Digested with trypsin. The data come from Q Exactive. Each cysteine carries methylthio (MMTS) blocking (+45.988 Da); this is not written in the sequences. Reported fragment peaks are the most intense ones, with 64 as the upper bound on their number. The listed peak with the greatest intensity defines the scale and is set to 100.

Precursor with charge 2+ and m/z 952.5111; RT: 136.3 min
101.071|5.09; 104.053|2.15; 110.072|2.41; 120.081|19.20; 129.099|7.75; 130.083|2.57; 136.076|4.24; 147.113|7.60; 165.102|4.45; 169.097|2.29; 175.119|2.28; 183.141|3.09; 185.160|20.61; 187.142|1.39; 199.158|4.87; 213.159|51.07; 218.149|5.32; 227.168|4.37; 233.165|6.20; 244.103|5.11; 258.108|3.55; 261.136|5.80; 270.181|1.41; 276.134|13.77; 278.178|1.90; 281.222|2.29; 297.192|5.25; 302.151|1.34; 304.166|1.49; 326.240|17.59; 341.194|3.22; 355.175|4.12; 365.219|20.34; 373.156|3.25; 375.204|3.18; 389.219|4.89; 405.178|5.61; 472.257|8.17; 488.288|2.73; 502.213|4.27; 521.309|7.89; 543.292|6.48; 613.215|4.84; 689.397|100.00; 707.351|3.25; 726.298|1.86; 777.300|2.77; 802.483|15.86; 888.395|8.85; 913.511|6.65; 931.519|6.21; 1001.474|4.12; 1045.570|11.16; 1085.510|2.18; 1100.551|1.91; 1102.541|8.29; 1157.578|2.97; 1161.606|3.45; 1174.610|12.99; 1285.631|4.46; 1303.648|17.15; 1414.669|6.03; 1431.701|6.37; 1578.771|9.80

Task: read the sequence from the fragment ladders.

Precursor at m/z 952.5111 and 2+, hence neutral mass 1903.008 Da.

y-ion series, C-terminus onward, starting at 19.018 (water plus a proton):
y1 147.113: +128.095 = K
y2 218.149: +71.036 = A
y3 365.219: +147.070 = F
y? 521.309: +156.090 = a mass that would fit R, or G + V
y? 689.397: +168.088 = a mass that would fit A + P
y? 802.483: +113.086 = L/I
y? 931.519: +129.036 = E
y? 1045.570: +114.051 = N
y? 1174.610: +129.040 = E
y? 1303.648: +129.038 = E
y? 1431.701: +128.053 = Q
y? 1578.771: +147.070 = F
Beyond the last y ion, up to the whole peptide (MH+): 325.24 = an open gap

b series read N-terminus first; origin at a proton (1.007):
b2 213.159: +212.152 = a mass that would fit L/I + V
b3 326.240: +113.081 = L/I
b? 1102.541: +776.301 = an open gap

That gives <212.152>LFQEENEL<168.088><156.090>FAK; these steps do not settle the rest. Each L may be isoleucine.

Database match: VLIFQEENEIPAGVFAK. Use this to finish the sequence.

Gap 212.152 -> VL (212.152)
Gap 168.088 -> PA (168.090)
Gap 156.090 -> GV (156.090)
Calculated mass 1903.009 Da; observed 1903.008 Da.

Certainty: 99%
Annotation: 101.071: immonium Q; 120.081: immonium F; 147.113: y1; 169.097: internal PA; 213.159: b2; 218.149: y2; 258.108: internal QE; 276.134: internal FQ; 304.166: internal GVF; 326.240: b3; 365.219: y3; 375.204: internal AGVF; 389.219: internal IFQ; 405.178: internal FQE; 472.257: internal PAGVF; 521.309: y5; 543.292: internal PAGVFA; 689.397: y7; 707.351: y13-H2O++; 802.483: y8; 913.511: y9-H2O; 931.519: y9; 1045.570: y10; 1085.510: b9-NH3; 1102.541: b9; 1157.578: y11-NH3; 1174.610: y11; 1285.631: y12-H2O; 1303.648: y12; 1414.669: y13-NH3; 1431.701: y13; 1578.771: y14